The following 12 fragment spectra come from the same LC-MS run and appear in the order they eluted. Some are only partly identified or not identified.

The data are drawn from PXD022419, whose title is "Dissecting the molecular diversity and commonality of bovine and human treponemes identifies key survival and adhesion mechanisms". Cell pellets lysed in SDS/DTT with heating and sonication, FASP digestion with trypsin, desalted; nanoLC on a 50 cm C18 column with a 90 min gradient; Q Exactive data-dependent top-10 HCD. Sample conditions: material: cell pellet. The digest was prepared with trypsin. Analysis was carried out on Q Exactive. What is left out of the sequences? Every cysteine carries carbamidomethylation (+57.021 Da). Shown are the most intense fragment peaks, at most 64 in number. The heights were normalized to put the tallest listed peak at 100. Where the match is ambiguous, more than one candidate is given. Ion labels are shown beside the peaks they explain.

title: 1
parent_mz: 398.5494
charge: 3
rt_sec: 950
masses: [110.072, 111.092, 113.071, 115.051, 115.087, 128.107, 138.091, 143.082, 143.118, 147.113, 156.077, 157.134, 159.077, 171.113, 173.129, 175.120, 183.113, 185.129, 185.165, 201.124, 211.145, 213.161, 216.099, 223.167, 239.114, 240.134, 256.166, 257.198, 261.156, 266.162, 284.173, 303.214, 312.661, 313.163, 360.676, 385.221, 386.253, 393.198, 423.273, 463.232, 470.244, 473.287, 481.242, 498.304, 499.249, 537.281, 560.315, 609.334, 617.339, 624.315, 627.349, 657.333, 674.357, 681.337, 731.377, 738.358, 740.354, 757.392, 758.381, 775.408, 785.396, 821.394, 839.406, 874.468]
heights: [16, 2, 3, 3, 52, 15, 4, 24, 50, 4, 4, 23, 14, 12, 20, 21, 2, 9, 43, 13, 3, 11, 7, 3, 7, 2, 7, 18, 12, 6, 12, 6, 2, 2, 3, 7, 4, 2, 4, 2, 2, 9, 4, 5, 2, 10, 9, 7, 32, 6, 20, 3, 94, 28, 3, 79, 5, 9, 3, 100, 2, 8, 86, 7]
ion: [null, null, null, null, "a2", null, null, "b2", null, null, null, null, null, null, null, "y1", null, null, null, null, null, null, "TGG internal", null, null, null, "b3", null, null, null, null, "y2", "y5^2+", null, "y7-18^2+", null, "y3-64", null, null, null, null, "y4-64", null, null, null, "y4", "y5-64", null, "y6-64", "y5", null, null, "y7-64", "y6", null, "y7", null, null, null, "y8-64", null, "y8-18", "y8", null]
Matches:
- AAIVTGGSSM[Oxidation]KR: 99%
Chemical formula: C48H88N16O17S

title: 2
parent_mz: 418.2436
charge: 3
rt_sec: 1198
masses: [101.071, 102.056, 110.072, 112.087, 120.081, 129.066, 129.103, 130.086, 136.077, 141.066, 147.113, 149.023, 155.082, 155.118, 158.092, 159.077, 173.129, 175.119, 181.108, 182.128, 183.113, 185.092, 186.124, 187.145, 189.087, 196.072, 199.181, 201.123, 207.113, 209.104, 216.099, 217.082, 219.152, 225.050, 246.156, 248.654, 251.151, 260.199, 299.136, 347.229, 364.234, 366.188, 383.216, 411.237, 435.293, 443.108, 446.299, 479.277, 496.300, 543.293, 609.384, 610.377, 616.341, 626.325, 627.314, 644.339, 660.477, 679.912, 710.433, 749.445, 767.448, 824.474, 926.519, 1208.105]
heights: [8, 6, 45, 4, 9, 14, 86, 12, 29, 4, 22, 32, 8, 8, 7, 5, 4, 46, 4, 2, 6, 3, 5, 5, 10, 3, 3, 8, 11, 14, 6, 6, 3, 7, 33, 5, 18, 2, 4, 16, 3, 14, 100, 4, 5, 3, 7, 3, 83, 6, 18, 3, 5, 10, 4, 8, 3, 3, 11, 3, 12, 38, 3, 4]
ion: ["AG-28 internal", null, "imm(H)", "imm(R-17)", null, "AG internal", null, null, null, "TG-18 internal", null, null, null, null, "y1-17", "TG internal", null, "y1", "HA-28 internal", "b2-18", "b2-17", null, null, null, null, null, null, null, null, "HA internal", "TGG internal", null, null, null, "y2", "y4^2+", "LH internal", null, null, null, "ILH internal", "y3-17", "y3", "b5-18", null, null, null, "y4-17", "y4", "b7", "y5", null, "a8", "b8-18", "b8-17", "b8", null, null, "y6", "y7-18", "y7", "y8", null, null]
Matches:
- KAGATGGTILHAR: 99%
Chemical formula: C53H93N19O16

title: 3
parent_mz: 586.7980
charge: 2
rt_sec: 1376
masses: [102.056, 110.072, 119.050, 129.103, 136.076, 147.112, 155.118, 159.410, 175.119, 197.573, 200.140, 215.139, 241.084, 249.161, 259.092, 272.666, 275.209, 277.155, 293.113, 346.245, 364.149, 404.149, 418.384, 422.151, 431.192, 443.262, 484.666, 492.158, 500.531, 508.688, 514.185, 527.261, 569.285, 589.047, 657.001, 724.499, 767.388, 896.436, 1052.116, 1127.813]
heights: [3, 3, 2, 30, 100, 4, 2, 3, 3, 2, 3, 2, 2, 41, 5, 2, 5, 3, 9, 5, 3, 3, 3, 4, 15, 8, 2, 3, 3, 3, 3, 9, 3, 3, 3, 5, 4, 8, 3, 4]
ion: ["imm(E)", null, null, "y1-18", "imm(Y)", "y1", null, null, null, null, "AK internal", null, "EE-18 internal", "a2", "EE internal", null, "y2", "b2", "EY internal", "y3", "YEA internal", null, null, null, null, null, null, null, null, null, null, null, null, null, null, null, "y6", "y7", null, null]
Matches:
- YIEEYEAKK: 99%
Chemical formula: C54H81N11O18

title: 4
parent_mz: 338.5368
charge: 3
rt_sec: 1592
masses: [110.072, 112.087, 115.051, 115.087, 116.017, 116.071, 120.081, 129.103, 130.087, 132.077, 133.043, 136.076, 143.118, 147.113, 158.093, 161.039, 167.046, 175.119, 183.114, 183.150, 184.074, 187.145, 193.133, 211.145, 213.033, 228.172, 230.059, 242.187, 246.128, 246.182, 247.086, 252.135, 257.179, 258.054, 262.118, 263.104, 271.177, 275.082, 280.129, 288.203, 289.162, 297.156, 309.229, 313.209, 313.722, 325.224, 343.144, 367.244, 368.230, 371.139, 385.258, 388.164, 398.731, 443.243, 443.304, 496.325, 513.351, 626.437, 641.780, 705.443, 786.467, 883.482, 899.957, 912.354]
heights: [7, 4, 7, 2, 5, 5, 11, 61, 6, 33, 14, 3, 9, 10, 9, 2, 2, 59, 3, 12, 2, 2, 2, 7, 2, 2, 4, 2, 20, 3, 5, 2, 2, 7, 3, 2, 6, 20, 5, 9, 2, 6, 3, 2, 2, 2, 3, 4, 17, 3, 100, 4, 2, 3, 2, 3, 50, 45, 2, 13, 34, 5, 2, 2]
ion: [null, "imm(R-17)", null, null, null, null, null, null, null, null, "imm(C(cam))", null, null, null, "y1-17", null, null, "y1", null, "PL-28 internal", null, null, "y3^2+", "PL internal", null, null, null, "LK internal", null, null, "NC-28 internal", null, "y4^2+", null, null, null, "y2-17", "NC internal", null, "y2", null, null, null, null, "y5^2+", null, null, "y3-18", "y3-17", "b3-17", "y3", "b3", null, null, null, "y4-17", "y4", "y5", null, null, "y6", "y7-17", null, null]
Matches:
- INCLKPLR: 99%
Chemical formula: C44H80N14O11S

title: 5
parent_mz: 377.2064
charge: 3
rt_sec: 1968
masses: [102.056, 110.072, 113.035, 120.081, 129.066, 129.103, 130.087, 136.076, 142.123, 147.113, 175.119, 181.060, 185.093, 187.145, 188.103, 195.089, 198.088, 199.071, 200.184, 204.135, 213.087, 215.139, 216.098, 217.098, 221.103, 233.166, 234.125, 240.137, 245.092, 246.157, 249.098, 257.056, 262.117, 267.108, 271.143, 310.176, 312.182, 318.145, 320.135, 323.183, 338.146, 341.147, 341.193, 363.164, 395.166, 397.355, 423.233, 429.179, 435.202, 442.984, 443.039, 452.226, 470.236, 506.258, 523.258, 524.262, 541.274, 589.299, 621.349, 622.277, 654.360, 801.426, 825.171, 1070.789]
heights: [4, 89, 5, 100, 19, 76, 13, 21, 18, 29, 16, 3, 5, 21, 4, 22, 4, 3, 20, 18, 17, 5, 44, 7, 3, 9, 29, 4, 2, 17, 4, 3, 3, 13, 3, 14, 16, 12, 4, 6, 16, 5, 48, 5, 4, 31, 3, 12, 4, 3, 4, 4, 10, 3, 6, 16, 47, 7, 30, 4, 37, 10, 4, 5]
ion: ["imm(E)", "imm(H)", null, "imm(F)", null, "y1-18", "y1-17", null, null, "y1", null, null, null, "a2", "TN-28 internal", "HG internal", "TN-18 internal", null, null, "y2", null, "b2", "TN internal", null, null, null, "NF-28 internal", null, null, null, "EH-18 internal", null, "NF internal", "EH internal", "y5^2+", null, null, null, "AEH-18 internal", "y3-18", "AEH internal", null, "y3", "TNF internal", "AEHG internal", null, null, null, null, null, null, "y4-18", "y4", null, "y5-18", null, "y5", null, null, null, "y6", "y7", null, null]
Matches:
- ITNFLAEHGK: 99%
Chemical formula: C51H80N14O15

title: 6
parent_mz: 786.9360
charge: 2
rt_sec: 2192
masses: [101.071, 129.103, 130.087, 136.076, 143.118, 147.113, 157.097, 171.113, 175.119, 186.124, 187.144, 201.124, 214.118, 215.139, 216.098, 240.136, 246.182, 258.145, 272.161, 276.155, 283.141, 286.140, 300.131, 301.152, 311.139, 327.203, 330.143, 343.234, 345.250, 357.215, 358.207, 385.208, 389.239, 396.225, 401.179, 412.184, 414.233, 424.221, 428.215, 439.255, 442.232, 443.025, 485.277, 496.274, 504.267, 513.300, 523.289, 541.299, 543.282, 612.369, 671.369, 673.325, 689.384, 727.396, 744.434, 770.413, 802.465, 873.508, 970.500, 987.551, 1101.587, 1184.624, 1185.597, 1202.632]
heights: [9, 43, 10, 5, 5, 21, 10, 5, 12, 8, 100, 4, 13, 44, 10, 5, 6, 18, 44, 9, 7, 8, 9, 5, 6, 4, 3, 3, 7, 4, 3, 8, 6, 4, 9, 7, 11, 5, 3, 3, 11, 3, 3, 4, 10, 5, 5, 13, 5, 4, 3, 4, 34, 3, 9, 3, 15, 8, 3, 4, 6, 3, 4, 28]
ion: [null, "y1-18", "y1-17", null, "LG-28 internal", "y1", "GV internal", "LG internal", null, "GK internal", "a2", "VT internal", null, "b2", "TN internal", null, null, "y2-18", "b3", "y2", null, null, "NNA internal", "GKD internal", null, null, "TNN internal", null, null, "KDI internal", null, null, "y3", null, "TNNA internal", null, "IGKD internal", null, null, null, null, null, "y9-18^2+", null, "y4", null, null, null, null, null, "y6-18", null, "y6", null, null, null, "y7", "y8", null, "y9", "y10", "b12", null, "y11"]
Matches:
- TLGVTNNAIGKDIEK: 99%
Chemical formula: C67H117N19O24

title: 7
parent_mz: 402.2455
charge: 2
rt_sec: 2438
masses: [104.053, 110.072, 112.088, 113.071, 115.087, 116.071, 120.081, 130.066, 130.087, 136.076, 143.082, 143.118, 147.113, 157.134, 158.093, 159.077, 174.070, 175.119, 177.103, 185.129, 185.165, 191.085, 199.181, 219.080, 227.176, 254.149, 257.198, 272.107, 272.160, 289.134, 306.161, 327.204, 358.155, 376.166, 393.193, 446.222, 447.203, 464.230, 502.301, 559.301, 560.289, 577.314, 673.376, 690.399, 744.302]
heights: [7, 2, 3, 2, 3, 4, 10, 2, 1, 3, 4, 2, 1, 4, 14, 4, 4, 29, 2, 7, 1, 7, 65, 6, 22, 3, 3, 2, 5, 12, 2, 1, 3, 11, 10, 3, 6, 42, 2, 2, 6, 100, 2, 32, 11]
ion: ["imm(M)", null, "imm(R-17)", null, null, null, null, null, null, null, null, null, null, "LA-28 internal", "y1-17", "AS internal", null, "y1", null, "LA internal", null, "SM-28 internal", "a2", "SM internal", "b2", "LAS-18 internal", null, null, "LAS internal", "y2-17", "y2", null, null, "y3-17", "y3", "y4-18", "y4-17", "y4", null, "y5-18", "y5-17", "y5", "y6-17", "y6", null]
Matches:
- ILLASMR: 99%
Chemical formula: C35H66N10O9S

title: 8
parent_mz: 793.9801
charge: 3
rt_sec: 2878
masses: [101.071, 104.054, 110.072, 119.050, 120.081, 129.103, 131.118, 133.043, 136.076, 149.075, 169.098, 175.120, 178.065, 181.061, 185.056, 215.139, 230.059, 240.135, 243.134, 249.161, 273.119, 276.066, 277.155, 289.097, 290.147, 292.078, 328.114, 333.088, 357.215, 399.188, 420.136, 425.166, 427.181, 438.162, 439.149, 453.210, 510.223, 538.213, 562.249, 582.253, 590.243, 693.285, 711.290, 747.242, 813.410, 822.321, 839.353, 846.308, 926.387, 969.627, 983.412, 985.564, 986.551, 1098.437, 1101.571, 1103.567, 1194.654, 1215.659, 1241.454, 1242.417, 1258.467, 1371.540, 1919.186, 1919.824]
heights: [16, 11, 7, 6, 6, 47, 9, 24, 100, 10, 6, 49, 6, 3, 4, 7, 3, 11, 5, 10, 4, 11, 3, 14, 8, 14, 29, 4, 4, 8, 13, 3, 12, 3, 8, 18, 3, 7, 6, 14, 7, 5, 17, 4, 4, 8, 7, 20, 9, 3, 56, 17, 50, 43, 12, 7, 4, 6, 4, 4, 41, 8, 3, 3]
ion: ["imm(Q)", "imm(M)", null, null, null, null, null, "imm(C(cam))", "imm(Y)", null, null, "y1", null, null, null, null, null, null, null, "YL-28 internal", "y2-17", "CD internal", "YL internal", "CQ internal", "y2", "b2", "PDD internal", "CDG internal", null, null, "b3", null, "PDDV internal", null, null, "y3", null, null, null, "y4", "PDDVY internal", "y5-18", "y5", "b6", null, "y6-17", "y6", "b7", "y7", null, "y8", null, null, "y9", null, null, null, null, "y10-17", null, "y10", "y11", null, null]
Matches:
- MCQPDDVYLCDGSQEEYDR: 99%
Chemical formula: C96H142N26O39S3

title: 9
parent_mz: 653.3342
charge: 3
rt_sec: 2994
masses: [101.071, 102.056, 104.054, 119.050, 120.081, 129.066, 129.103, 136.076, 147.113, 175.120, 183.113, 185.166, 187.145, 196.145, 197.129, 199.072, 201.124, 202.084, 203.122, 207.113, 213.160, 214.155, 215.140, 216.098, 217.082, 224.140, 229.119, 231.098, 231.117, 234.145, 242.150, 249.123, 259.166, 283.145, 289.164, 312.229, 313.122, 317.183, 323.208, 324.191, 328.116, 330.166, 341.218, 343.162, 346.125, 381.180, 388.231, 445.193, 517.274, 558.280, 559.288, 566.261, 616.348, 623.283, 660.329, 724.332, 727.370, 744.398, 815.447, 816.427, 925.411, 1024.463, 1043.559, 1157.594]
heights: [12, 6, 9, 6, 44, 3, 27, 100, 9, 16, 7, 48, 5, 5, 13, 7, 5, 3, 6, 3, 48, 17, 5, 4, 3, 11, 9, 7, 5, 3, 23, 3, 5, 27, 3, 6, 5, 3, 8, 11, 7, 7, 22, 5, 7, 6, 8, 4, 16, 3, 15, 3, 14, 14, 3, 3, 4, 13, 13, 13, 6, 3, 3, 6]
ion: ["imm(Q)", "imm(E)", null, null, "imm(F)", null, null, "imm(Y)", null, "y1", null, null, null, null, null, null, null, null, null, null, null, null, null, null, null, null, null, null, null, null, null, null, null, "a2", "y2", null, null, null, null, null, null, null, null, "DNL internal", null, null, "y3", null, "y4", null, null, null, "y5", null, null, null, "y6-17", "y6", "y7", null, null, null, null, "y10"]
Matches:
- YFQSFKDNLAQVEVNR: 99%
Chemical formula: C88H132N24O27
Another precursor seems to contribute: VLVLDTEVYSNTGGQM[Oxidation]SK, charge 3, m/z 652.99; its peaks: y1 147.113, b2 213.160, y2 234.145, b3 312.229, y3 381.180, y5 566.261, y6 623.283, y7 724.332, y9 925.411

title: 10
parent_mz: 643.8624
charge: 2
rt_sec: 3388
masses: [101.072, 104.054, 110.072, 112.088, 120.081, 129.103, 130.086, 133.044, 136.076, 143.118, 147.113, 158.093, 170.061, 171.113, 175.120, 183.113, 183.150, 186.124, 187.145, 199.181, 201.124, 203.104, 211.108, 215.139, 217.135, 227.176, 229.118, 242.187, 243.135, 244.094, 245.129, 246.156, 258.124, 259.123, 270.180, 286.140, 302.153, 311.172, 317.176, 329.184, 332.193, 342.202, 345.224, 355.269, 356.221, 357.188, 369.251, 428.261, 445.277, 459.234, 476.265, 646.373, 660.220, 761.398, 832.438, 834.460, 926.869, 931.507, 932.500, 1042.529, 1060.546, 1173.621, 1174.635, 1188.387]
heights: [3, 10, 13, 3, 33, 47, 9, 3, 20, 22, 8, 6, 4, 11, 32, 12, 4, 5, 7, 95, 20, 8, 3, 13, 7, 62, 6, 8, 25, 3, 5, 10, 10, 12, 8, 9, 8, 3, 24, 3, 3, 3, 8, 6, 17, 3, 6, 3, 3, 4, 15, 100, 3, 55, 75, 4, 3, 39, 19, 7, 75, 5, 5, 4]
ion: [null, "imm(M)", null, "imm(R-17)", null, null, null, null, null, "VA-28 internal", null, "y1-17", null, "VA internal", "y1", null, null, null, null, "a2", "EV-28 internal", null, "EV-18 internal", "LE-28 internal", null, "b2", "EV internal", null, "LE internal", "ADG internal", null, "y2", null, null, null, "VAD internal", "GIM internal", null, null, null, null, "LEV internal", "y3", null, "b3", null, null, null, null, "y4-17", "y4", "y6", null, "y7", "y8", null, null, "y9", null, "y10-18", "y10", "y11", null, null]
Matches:
- ILEVADGIMVAR: 99%
Chemical formula: C56H99N15O17S

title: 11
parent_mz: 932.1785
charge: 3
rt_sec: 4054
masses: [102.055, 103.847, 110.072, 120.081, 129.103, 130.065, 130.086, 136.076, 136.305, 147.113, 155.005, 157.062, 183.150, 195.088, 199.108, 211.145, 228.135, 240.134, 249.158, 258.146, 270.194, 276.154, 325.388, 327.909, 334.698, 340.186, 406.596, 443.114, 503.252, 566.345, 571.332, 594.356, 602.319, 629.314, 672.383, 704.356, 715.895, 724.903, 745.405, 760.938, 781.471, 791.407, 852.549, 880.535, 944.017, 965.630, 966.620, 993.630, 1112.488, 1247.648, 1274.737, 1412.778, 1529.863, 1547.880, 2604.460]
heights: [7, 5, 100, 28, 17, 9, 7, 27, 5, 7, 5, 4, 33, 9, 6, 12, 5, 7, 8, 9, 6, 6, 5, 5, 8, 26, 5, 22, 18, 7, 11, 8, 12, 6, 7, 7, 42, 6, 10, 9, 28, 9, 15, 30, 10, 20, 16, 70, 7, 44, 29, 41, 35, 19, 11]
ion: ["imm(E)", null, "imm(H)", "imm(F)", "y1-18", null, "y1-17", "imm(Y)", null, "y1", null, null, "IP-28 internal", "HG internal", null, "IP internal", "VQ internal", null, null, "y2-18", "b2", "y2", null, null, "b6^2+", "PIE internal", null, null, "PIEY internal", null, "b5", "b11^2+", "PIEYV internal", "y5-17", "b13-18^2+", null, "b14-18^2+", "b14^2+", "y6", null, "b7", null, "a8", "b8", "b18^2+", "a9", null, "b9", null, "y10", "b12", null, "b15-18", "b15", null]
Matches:
- RIPGFPIVLHGSSSVPIEYVQEIEK: 99%
Chemical formula: C129H204N32O37

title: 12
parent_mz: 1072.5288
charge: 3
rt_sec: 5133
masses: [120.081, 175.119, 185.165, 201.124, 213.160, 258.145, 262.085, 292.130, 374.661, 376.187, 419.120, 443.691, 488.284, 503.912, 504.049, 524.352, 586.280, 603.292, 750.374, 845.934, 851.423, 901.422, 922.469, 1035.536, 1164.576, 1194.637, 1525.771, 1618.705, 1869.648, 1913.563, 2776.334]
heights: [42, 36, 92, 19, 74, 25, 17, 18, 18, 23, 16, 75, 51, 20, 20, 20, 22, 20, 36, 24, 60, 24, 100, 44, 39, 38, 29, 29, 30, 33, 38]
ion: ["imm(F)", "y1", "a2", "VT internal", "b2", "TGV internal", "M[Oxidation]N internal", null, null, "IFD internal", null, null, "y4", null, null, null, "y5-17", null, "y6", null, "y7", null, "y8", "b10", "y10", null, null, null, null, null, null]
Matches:
- VIFDMTGVTALNIASAM[Oxidation]NGEELATFDELAR: 50%
- VIFDM[Oxidation]TGVTALNIASAMNGEELATFDELAR: 40%